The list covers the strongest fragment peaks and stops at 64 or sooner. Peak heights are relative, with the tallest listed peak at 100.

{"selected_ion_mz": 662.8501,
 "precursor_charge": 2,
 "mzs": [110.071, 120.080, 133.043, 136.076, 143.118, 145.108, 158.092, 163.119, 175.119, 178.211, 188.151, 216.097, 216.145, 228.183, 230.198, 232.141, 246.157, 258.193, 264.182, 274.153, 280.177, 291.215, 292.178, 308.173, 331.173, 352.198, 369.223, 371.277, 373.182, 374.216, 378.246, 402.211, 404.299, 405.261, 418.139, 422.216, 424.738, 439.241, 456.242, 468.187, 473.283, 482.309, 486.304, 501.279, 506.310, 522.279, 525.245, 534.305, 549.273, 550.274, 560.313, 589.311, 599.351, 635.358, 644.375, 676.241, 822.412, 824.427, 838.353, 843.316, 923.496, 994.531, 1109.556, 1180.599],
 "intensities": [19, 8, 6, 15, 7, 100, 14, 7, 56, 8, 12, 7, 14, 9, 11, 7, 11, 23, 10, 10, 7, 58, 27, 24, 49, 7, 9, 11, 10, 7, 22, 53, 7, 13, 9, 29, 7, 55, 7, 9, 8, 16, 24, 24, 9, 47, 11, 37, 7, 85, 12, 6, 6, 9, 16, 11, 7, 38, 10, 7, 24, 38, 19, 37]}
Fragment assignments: 175.12 is y_1 +R, 560.31 is y_5, 824.43 is y_7 +YT, 923.50 is y_8 +V, 994.53 is y_9 +A, 1109.56 is y_10 +D, 216.15 is b_1 +[+144.1021]-A, 331.17 is b_2 +D, 402.21 is b_3 +A, 501.28 is b_4 +V, 822.41 is b_7 +YTG, 158.09 is y_1-NH3, 373.18 is y_3-NH3, 188.15 is a_1, 374.22 is a_3, 473.28 is a_4, 136.08 is immonium Y, 145.11 is intact tag
Hits:
- [+144.1021]-ADAVYTGLNTR	firm
Modified residues: an iTRAQ 4-plex tag on the N-terminus
Chemical formula: C54[13C]3H93N16[15N]O19
Mass error: -3.6 ppm
Cleavages seen: 7 of 10
From protein: High affinity immunoglobulin epsilon receptor subunit gamma (Fcer1g, P20491)
Organism: Mus musculus
Measured neutral mass: 1323.686 Da
Order not fixed by the main ion series: Y5-T6, L8-T10

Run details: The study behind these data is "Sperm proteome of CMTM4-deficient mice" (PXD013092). Organism of origin: Mus musculus. Recorded for this sample: material: sperm; itraq mix: Cmtm4 knockout and wild type. Proteins were proteolysed with trypsin. Analysis was carried out on Q Exactive.